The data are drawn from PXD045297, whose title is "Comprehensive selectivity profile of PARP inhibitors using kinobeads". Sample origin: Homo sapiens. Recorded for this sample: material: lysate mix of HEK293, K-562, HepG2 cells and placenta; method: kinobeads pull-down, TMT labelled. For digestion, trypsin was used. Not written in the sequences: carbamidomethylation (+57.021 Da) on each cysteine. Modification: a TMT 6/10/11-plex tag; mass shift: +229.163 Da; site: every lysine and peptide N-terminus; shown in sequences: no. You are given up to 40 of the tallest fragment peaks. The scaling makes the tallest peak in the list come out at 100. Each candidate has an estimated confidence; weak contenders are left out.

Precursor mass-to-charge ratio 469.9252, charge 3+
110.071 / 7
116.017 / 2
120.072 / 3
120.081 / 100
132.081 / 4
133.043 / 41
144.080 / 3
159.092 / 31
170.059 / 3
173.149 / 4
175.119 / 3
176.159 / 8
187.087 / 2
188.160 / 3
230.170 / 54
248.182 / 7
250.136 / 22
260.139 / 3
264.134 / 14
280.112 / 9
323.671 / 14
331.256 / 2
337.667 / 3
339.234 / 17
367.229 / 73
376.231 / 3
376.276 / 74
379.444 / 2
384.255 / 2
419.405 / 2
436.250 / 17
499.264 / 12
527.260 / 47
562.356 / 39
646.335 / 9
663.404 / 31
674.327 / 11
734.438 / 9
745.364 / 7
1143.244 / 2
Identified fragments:
m/z 376.276: y1 +K
m/z 562.356: y2 +W
m/z 663.404: y3 +T
m/z 734.438: y4 +A
m/z 367.229: b1 +H
m/z 527.260: b2 +C
m/z 264.134: b2++
m/z 674.327: b3 +F
m/z 337.667: b3++
m/z 745.364: b4 +A
m/z 339.234: a1
m/z 499.264: a2
m/z 646.335: a3
m/z 110.071: imm(H)
m/z 120.081: imm(F)
m/z 133.043: imm(C(cam))
m/z 159.092: imm(W)
m/z 230.170: intact tag
Possible sequences:
- HCFATWK (99%)
Modifications: only the fixed ones
Calculated mass: 1406.7535 Da
Precursor mass error: +0.2 ppm
Intensity explained: 82%
Backbone bonds with an ion: 6 of 6
From protein: Activin receptor type-2A (ACVR2A, P27037)
Precursor neutral mass: 1406.754 Da